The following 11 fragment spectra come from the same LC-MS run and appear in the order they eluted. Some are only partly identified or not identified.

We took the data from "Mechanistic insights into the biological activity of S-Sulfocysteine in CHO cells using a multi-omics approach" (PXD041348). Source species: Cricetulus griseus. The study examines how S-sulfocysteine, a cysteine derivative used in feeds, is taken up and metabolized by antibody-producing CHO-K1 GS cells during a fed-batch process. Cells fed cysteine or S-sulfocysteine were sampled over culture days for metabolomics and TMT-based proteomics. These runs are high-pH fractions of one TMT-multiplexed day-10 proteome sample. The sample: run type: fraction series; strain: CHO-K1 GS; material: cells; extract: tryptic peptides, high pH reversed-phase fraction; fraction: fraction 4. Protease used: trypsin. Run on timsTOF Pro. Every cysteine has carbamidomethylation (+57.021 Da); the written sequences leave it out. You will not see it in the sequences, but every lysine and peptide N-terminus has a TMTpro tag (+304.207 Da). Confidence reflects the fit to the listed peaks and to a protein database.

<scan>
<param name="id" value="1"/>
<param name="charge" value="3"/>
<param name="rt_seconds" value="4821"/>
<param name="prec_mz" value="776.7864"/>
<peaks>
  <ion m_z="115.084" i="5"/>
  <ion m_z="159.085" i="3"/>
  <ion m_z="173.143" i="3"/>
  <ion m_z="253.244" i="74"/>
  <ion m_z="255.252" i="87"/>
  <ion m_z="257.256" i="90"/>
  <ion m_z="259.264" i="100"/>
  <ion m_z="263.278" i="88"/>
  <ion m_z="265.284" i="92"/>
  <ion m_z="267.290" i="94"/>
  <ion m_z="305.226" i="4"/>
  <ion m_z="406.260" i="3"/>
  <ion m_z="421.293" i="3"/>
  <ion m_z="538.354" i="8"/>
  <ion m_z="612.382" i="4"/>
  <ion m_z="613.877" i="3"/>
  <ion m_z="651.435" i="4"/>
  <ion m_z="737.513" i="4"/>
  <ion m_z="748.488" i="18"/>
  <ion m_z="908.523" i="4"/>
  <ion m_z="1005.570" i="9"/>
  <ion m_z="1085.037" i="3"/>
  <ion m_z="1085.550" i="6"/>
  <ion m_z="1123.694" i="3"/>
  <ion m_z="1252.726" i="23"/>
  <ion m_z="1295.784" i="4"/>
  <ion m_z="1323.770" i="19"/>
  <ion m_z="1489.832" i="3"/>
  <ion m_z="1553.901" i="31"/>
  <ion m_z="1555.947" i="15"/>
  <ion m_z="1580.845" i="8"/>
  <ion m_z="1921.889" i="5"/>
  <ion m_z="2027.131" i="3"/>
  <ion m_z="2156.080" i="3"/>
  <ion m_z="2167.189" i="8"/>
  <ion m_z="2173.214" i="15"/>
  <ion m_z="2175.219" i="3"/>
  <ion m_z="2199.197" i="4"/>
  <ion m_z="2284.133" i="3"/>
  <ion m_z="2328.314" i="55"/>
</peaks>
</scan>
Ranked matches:
- KPTSTEAPCPLSK - 90%
Annotated peaks:
m/z 1252.726: b6
m/z 1323.770: b7
m/z 748.488: y4
m/z 1005.570: y6
m/z 538.354: y2
m/z 1580.845: b9
m/z 651.435: y3
m/z 908.523: y5
m/z 737.513: b1
m/z 1295.784: a7
m/z 1123.694: b5

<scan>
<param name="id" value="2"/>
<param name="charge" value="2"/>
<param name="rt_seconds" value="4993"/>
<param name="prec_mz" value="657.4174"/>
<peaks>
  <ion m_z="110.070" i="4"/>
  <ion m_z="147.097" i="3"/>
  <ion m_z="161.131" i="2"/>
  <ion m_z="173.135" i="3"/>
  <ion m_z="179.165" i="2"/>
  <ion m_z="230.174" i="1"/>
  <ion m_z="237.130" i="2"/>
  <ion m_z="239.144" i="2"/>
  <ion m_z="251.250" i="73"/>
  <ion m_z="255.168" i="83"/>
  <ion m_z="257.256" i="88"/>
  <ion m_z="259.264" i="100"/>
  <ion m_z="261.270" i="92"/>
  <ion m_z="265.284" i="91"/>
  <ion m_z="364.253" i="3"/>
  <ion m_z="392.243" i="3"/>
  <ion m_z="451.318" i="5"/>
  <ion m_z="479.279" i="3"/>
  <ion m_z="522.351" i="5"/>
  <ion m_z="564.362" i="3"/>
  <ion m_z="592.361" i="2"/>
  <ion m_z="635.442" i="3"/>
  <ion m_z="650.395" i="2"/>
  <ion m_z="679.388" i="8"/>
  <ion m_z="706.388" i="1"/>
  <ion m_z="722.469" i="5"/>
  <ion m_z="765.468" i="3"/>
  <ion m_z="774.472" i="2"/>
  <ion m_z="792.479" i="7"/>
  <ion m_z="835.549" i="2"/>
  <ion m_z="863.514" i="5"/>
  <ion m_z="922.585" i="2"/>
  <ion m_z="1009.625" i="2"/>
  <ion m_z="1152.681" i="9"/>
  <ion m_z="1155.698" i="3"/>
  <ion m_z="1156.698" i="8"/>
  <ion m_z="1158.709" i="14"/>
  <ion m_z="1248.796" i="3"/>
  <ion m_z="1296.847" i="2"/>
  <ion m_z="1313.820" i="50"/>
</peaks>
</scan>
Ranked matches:
- SSLSLAK - 65%
- SSISLAK - 25%
Annotated peaks (top candidate):
m/z 1313.820: p
m/z 679.388: b4
m/z 792.479: b5
m/z 722.469: y4
m/z 863.514: b6
m/z 451.318: y1
m/z 522.351: y2
m/z 479.279: b2
m/z 364.253: a1
m/z 564.362: a3
m/z 635.442: y3
m/z 392.243: b1
m/z 592.361: b3
m/z 774.472: b5-H2O
m/z 922.585: y6
m/z 835.549: y5

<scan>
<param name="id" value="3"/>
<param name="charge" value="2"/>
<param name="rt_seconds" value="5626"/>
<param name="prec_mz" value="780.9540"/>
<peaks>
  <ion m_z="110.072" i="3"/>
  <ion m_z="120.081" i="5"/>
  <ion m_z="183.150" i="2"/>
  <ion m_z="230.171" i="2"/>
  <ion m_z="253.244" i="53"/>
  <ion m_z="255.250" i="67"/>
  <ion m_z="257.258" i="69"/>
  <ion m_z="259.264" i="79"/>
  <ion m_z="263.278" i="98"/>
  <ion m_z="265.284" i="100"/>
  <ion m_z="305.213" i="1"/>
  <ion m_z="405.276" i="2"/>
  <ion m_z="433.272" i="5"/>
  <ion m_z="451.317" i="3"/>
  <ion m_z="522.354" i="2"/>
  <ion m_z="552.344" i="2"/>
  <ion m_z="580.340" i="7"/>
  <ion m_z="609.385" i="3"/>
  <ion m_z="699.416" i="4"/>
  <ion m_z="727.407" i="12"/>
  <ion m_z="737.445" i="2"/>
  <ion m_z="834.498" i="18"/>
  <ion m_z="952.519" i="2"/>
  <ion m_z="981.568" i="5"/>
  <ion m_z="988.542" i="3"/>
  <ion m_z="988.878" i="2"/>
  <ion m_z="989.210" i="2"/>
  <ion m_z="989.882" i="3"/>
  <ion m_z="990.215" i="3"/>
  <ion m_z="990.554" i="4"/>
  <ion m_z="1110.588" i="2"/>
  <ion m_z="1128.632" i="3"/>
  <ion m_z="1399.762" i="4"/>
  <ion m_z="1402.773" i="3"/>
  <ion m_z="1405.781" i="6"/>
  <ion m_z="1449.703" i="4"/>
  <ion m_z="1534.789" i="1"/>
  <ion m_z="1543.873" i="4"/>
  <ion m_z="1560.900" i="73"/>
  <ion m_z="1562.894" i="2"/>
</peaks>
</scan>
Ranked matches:
- QFFPQSAK - 90%
Annotated peaks:
m/z 1560.900: p
m/z 834.498: y5
m/z 727.407: b3
m/z 580.340: b2
m/z 981.568: y6
m/z 120.081: imm(F)
m/z 433.272: b1
m/z 699.416: a3
m/z 1128.632: y7
m/z 451.317: y1
m/z 609.385: y3
m/z 552.344: a2
m/z 952.519: b5
m/z 1110.588: b7
m/z 737.445: y4
m/z 522.354: y2
m/z 405.276: a1
m/z 305.213: cleaved tag

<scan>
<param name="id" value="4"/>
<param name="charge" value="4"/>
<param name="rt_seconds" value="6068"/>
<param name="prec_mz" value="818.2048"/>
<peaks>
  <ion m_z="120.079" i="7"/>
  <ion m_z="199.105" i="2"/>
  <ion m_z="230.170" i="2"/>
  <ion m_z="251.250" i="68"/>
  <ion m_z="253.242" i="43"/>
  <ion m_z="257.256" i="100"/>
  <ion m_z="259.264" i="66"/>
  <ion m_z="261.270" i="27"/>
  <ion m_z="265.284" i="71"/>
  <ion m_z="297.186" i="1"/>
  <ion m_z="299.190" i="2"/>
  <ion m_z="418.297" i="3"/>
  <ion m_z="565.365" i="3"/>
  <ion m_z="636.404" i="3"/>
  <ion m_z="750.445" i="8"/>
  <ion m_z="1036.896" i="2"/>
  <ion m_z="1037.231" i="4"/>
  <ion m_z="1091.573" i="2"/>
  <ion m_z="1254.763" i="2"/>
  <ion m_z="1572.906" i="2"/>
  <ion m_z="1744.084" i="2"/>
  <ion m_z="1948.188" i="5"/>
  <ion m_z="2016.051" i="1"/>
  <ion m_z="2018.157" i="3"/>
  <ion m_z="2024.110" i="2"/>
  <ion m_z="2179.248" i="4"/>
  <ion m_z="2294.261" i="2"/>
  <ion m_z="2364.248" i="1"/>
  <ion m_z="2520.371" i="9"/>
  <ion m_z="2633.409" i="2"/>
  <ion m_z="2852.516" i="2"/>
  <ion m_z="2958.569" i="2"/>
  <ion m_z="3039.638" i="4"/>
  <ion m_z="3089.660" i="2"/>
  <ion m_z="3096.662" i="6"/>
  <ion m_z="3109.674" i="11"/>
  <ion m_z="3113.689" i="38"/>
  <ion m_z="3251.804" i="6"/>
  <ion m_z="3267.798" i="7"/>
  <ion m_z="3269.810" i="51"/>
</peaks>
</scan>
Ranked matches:
- IFANPEDCAGFGKGENAKK - 90%
Annotated peaks:
m/z 3269.810: p
m/z 2520.371: y15
m/z 750.445: b4
m/z 120.079: imm(F)
m/z 1948.188: y10
m/z 2179.248: y12
m/z 636.404: b3
m/z 418.297: b1
m/z 565.365: b2
m/z 1744.084: y8
m/z 1254.763: y6
m/z 2294.261: y13
m/z 2852.516: y18
m/z 1091.573: b7
m/z 2016.051: b13

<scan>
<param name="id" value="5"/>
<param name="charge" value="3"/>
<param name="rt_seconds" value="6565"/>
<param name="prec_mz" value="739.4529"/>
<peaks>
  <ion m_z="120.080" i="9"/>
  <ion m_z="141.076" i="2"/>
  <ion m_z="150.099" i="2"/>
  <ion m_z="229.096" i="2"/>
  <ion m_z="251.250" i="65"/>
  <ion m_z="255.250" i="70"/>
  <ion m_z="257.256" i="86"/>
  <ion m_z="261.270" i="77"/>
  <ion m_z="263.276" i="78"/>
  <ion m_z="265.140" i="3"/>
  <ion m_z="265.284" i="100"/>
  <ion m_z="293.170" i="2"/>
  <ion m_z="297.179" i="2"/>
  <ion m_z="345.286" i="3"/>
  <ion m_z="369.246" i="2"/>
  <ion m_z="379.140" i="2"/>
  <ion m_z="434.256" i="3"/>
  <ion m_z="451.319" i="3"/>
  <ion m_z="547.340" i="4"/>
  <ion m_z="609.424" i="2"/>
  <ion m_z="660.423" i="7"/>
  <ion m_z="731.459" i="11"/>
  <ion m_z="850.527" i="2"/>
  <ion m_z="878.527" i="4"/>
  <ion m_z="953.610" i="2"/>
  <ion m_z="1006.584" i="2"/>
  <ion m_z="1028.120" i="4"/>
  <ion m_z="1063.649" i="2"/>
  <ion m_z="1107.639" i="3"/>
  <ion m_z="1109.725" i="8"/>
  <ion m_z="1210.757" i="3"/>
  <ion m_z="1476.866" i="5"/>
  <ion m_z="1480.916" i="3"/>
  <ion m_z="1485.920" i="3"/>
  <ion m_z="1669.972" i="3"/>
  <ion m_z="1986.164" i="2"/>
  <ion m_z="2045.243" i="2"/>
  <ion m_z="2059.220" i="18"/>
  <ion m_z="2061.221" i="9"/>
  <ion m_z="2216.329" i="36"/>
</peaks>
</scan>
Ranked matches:
- ELLAFQTPEKK - 90%
Annotated peaks:
m/z 2216.329: p
m/z 731.459: b4
m/z 120.080: imm(F)
m/z 1109.725: y4
m/z 660.423: b3
m/z 547.340: b2
m/z 878.527: b5
m/z 451.319: y1
m/z 1210.757: y5
m/z 434.256: b1
m/z 1107.639: b7
m/z 1006.584: b6

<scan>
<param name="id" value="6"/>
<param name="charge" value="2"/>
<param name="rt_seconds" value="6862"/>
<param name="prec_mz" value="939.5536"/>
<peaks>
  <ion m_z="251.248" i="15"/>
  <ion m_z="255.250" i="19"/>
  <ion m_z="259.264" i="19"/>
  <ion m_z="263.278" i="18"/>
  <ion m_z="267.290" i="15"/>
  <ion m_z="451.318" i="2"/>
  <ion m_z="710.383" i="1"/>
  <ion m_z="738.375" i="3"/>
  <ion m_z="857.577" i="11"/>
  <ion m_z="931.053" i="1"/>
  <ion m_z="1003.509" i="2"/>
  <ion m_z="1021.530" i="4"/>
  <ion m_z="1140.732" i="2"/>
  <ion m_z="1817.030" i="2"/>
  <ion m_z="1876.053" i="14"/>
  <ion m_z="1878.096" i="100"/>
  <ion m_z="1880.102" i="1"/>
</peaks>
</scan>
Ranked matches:
- SSQMPSVPPLVK - 90%
Annotated peaks:
m/z 1878.096: p
m/z 857.577: y5
m/z 1021.530: b7
m/z 738.375: b4
m/z 451.318: y1
m/z 1140.732: y8
m/z 1003.509: b7-H2O
m/z 710.383: a4

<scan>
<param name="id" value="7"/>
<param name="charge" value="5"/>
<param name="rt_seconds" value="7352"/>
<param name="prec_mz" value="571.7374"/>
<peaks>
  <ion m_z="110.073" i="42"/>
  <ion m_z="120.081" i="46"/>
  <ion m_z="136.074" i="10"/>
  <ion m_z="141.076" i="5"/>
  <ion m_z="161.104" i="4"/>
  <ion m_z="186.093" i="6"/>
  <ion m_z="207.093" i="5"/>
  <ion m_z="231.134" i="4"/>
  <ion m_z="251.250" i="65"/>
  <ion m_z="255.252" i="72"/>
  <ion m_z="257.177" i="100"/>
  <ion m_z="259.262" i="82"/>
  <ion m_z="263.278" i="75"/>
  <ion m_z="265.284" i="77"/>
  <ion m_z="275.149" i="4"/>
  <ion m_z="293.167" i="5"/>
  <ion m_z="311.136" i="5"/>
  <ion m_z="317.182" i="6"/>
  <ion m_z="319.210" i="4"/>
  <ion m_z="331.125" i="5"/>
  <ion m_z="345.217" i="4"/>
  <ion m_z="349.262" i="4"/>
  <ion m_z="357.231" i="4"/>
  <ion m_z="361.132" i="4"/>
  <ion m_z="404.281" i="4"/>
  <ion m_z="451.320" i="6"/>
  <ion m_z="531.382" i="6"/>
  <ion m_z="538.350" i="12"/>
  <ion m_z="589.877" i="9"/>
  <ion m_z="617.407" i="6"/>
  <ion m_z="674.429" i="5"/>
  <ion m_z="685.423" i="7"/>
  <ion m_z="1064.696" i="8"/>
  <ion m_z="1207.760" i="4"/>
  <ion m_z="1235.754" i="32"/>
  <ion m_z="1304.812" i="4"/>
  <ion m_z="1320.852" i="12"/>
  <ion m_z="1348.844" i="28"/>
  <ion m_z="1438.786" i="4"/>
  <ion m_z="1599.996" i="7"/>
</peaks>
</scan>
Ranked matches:
- VIDKNGIHNLENITFSK - 99%
Annotated peaks:
m/z 120.081: imm(F)
m/z 110.073: imm(H)
m/z 1235.754: b6
m/z 1348.844: b7
m/z 1320.852: a7
m/z 538.350: y2
m/z 589.877: b5(2+)
m/z 1064.696: b4
m/z 685.423: y3
m/z 451.320: y1
m/z 404.281: b1
m/z 1207.760: a6

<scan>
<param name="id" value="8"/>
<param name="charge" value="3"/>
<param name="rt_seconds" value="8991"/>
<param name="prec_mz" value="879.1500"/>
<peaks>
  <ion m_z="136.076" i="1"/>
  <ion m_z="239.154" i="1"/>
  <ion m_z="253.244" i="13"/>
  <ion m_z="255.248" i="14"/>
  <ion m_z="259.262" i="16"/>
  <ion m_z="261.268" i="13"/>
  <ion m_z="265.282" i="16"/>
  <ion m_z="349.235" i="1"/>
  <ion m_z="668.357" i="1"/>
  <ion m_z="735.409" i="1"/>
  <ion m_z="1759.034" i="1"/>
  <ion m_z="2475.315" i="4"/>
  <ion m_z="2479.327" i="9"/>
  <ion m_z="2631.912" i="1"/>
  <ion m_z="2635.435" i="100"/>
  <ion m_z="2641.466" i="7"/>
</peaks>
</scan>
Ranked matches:
- AEYLCLIGDKEGALTAFR - 60%
Annotated peaks:
m/z 2635.435: p
m/z 668.357: b3
m/z 136.076: imm(Y)
m/z 735.409: y7

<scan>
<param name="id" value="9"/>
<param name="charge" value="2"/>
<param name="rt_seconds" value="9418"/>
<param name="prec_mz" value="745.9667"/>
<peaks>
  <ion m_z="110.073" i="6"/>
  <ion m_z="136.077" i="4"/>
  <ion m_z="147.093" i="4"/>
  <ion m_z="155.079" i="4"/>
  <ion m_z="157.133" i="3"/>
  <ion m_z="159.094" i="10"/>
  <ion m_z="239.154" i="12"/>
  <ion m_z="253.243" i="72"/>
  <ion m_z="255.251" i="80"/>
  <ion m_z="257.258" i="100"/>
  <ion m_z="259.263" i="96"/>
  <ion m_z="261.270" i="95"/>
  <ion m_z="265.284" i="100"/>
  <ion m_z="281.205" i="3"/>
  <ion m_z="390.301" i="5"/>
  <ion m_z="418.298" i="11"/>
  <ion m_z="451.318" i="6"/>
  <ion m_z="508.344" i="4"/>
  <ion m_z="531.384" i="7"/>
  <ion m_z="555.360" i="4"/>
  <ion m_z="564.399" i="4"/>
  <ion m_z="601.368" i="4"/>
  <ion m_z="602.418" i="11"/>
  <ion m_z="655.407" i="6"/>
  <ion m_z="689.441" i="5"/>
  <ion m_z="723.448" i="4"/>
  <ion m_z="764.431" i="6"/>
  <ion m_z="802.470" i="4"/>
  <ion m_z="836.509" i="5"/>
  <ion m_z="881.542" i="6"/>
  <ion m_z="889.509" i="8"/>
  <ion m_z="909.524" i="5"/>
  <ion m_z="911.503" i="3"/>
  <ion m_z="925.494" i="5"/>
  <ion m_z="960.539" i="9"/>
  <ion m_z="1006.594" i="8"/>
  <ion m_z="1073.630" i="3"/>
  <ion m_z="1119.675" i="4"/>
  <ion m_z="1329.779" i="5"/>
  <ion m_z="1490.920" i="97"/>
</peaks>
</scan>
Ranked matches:
- ILASFFGK - 90%
Annotated peaks:
m/z 1490.920: p
m/z 602.418: b3
m/z 418.298: b1
m/z 960.539: y6
m/z 889.509: y5
m/z 531.384: b2
m/z 655.407: y3
m/z 451.318: y1
m/z 836.509: b5
m/z 390.301: a1
m/z 689.441: b4
m/z 802.470: y4
m/z 508.344: y2
m/z 1073.630: y7

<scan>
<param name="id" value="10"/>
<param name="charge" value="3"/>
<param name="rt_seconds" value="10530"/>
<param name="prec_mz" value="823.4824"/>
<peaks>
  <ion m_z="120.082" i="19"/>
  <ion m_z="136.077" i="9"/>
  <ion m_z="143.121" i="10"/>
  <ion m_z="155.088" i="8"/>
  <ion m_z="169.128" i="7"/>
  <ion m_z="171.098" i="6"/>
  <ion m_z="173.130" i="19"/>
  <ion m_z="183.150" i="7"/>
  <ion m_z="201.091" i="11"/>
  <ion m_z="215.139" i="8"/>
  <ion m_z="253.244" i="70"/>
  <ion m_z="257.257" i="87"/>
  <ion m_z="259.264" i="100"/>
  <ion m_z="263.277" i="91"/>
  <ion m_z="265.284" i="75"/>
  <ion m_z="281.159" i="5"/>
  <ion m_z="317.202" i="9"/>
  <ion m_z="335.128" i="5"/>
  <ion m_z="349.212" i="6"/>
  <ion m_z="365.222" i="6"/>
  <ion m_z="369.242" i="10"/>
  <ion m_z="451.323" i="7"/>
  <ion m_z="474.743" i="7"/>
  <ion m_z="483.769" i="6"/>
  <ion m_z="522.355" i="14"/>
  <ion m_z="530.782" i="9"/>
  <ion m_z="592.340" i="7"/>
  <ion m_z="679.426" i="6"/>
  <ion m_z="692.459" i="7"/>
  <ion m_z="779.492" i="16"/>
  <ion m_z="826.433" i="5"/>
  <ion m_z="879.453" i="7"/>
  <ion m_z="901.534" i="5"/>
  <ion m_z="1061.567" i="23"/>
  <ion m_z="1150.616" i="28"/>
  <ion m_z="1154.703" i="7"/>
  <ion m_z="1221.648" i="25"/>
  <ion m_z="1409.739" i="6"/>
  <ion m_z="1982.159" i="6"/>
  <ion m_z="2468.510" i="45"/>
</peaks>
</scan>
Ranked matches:
- QDMSISLAALELLSGLAK - 90%
Annotated peaks:
m/z 1150.616: b8
m/z 1221.648: b9
m/z 1061.567: b7-H2O
m/z 779.492: y5
m/z 522.355: y2
m/z 879.453: b5
m/z 451.323: y1
m/z 692.459: y4

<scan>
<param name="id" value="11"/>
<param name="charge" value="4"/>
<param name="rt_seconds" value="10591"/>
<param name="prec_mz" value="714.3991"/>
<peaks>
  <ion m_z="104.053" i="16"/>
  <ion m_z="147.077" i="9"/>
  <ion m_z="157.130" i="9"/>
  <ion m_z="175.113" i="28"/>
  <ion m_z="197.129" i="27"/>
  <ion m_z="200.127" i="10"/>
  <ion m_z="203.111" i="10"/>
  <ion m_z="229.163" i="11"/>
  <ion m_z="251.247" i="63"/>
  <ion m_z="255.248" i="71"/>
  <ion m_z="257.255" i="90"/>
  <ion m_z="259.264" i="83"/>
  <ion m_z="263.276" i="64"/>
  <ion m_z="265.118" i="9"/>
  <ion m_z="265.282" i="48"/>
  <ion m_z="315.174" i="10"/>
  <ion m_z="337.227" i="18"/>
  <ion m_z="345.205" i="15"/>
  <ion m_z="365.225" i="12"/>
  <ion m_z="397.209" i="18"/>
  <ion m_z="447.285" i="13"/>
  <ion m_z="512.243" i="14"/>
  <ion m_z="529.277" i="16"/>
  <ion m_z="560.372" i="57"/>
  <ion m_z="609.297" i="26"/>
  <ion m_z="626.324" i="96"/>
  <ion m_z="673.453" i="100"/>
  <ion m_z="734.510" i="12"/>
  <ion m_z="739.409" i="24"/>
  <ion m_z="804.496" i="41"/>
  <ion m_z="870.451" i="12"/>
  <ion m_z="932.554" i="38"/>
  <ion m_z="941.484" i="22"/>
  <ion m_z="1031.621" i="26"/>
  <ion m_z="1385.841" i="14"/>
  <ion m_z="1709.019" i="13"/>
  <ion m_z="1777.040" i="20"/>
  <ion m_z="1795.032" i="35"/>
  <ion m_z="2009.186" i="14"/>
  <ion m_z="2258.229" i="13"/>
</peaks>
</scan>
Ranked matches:
- AALIMQVLQLTADQIAMLPPEQR - 99%
Annotated peaks:
m/z 673.453: b4
m/z 626.324: y5
m/z 560.372: b3
m/z 804.496: b5
m/z 932.554: b6
m/z 1031.621: b7
m/z 609.297: y5-NH3
m/z 739.409: y6
m/z 941.484: y8
m/z 529.277: y4
m/z 104.053: imm(M)
m/z 1385.841: b10
m/z 512.243: y4-NH3
m/z 447.285: b2
m/z 870.451: y7